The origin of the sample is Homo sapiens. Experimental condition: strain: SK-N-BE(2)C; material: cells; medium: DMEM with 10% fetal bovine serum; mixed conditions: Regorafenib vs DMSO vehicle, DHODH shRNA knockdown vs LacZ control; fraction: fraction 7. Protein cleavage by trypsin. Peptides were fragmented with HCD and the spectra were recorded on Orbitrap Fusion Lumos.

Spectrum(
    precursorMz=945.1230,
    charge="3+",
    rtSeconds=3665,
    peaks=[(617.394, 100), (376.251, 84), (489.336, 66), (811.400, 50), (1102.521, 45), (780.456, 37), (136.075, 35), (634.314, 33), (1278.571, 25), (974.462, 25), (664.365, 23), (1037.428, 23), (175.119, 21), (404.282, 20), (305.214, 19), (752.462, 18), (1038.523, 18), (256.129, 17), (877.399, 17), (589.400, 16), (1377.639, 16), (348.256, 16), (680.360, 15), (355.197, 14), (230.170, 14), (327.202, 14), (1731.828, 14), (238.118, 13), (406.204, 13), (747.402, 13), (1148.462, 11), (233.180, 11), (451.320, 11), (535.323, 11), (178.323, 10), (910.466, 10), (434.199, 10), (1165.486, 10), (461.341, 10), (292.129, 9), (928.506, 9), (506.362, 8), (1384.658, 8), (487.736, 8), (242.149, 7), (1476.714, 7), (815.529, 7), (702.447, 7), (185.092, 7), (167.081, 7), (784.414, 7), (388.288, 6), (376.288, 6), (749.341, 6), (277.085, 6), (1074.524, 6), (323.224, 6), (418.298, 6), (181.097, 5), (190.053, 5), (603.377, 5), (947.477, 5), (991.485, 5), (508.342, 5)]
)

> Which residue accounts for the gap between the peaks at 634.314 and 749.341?
Gap: 115.027 | Match: aspartate (D) | Residue mass: 115.027

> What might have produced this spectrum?
[+304.2071]-VMEM[+15.9949]YQPSAVVLQC[+57.0215]GADSLSGDR
Assignment confidence: 95%
Could also be: -

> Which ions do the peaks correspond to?
b4	811.400
b6	1102.521
imm. Y	136.075
y6	634.314
y12	1278.571
b5	974.462
b3	664.365
y10	1037.428
y1	175.119
b1	404.282
whole tag	305.214
b6-CH4SO	1038.523
internal-PSA	256.129
y9	877.399
y13	1377.639
internal-PSAV	355.197
y17	1731.828
internal-PSA-H2O	238.118
b4-CH4SO	747.402
y11-NH3	1148.462
b2	535.323
b5-CH4SO	910.466
y4	434.199
y11	1165.486
y14	1476.714
a1	376.288
y7	749.341
a6	1074.524